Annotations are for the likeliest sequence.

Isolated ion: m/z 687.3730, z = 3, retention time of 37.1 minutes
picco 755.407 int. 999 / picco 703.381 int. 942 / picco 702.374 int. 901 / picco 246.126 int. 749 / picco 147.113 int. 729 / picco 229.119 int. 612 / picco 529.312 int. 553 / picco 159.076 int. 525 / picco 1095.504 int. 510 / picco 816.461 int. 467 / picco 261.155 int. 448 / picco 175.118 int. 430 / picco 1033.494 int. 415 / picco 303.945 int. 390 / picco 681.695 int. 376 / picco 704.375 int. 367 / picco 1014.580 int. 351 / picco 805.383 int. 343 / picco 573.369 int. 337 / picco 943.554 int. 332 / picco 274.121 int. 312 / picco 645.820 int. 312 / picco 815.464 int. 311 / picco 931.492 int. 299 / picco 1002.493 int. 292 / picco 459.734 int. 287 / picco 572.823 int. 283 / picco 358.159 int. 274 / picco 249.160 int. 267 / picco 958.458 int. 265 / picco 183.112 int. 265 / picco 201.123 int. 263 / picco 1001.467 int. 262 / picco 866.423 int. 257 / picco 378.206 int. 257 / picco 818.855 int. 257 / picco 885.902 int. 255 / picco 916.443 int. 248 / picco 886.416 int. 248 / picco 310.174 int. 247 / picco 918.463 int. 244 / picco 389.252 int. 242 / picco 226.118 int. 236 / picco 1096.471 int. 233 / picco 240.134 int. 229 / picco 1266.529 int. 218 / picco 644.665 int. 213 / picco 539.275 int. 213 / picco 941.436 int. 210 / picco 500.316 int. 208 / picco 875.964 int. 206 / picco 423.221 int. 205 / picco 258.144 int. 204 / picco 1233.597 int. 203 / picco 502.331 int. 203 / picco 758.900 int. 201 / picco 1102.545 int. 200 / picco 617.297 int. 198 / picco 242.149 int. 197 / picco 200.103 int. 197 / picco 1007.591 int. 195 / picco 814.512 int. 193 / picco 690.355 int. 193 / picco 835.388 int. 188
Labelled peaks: -
Hits: no peptide assigned
Observed mass: 2059.097 Da

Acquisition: The sample was obtained from Mus musculus. The peptides result from digestion with trypsin. The fragmentation method was HCD, and the measurements were made on Q Exactive HF.